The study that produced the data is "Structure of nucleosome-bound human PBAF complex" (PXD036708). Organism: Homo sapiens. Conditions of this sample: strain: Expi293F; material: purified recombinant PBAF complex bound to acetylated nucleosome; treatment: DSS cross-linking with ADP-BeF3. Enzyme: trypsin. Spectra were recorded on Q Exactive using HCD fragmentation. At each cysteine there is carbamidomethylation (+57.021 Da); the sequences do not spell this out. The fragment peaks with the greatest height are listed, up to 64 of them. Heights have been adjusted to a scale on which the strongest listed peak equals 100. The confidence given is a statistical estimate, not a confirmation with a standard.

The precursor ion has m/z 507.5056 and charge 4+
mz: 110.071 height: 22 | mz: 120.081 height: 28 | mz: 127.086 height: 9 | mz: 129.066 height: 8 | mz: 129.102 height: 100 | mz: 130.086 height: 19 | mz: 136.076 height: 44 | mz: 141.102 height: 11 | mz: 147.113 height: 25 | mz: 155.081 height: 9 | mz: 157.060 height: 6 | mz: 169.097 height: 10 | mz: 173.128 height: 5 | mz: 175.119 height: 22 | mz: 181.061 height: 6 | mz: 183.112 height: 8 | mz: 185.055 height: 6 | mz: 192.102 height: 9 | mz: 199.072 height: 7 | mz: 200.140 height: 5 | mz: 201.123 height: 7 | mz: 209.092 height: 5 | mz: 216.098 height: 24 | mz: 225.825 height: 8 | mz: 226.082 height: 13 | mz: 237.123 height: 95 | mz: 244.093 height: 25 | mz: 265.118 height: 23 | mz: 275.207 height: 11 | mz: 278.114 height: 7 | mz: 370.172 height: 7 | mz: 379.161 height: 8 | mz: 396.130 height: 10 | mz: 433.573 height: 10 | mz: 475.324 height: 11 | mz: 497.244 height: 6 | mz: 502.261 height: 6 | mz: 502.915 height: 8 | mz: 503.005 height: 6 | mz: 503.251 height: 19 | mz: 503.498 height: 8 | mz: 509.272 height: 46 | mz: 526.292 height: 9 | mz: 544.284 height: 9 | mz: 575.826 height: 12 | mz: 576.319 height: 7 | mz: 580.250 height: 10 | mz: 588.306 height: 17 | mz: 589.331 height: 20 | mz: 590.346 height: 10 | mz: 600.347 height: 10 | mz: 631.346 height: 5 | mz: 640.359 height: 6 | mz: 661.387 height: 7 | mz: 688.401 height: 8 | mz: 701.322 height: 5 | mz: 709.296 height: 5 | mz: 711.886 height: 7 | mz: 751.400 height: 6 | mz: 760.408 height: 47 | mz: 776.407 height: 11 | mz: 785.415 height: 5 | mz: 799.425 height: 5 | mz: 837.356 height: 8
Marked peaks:
mz,ion
120.081,imm F
127.086,int. PG-CO
129.102,y1-H2O
130.086,y1-NH3
136.076,imm Y
147.113,y1
155.081,int. PG
173.128,int. SI-CO
183.112,int. SI-H2O
201.123,int. SI
216.098,int. SQ
226.082,int. NE-H2O
237.123,a2
244.093,int. NE
265.118,b2
275.207,y2
278.114,int. YN
370.172,int. PGSQ
379.161,b3
475.324,y4
503.005,parent-H2O⁴⁺
503.251,parent-NH3⁴⁺
503.498,parent-NH3⁴⁺ isotope
526.292,y9²⁺
575.826,y10²⁺
588.306,y16³⁺
590.346,y5
631.346,y11-NH3²⁺
661.387,y6
711.886,y13²⁺
751.400,y14-H2O²⁺
760.408,y14²⁺
776.407,y7
Candidates, best first:
  TYNEPGSQVFKDAN[Deamidated]SIKK (0.98)
Chemical formula: C89H139N23O31
Precursor mass error: -3.7 ppm
Bonds covered: 12 of 17
Observed mass: 2025.993 Da